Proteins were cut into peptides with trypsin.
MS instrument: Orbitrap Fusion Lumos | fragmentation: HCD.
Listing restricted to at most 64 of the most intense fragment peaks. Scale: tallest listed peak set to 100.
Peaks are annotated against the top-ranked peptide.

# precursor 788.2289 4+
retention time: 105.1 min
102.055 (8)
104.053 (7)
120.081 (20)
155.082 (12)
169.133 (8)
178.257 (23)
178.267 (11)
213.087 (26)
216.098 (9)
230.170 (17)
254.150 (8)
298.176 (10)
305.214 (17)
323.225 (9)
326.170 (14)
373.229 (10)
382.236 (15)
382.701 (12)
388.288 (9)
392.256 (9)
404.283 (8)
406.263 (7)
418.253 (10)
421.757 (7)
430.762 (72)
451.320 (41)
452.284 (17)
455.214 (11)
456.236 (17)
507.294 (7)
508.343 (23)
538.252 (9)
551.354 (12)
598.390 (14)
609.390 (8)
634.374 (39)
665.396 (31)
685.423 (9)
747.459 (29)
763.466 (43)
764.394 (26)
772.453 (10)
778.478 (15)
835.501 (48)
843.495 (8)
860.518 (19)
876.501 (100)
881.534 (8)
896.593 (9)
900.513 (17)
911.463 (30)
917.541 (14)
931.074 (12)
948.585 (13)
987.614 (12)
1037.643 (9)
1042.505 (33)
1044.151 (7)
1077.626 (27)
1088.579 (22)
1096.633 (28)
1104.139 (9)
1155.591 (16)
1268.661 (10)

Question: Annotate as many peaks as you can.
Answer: 451.320: y1 +K(+304.21) | 508.343: y2 +G | 609.390: y3 +T | 763.466: y5 +PG | 382.236: y5 2+ | 860.518: y6 +P | 430.762: y6 2+ | 917.541: y7 +G | 452.284: b1 +(+304.21)-F | 551.354: b2 +V | 665.396: b3 +N | 778.478: b4 +L | 835.501: b5 +G | 948.585: b6 +I | 1077.626: b7 +E | 373.229: y5-H2O 2+ | 843.495: y6-NH3 | 421.757: y6-H2O 2+ | 900.513: y7-NH3 | 155.082: internal GP | 216.098: internal GTG | 896.593: internal PPK(+304.21)GVL | 102.055: imm E | 120.081: imm F | 305.214: whole tag

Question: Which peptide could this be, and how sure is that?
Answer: (+304.21)-FVNLGIEPPK(+304.21)GVLLFGPPGTGK(+304.21)
P(correct): 0.99

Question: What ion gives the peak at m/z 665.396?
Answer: It is b3 at m/z 665.396: the first 3 residues (FVN), charge 1+.

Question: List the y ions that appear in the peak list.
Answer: y1, y2, y3, y5, y6 and y7.

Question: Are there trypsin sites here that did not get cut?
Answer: 1; cleavage was missed after K10.

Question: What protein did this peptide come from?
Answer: 26S proteasome regulatory subunit 7 (Psmc2, P46471), residues 201 to 222.